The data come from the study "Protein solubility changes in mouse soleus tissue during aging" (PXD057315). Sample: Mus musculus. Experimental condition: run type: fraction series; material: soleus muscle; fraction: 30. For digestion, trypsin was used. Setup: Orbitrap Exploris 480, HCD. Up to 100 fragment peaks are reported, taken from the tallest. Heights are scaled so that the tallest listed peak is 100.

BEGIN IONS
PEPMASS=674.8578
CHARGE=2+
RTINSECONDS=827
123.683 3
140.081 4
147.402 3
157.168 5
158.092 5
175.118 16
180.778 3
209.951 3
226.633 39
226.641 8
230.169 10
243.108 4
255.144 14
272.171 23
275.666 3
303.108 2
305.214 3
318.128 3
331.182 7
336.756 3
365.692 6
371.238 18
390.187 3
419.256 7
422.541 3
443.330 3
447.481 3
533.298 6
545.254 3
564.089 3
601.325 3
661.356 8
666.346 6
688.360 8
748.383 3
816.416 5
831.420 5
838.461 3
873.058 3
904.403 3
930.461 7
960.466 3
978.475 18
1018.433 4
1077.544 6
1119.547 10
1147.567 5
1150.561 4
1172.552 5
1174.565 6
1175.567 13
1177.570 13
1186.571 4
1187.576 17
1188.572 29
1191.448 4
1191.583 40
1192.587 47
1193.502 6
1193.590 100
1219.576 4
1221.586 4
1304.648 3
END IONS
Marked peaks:
272.171,y2
978.475,b6
371.238,y3
175.118,y1
255.144,y2-NH3
661.356,b3
688.360,y6
930.461,y8
419.256,b1
533.298,b2
1077.544,b7
666.346,parent-NH3++
816.416,y7
158.092,y1-NH3
831.420,b5-H2O
601.325,y5
318.128,int(STE)
305.214,whole tag
748.383,b4
960.466,b6-H2O
Top candidate: [+304.2071]-NNQSTEVPR
Match probability: 99%
Elemental formula: C49[13C]7H94N16[15N]2O20
Error: -4.2 ppm
From protein: Arf-GAP with Rho-GAP domain, ANK repeat and PH domain-containing protein 1 (Arap1, Q4LDD4)
Order not shown by the fragments: T5-E6